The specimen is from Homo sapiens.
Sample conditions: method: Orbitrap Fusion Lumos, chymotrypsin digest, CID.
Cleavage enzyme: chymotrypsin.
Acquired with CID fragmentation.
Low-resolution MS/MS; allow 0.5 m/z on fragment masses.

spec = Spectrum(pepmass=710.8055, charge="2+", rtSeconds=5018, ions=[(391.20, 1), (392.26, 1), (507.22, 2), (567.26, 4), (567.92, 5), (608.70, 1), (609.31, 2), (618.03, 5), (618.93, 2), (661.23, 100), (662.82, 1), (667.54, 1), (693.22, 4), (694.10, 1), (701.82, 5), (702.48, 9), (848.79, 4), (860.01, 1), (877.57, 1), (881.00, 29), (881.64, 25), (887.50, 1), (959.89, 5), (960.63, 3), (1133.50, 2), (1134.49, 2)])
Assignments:
567.26  y9²⁺
618.03  y10²⁺
701.82  precursor-H2O²⁺
1133.50  y9
Peptide: ADTPDDFQLHN(+0.98)F
Conf.: long shot, 35%
Also possible: ADTPDDFQ(+0.98)LHNF - long shot, 10%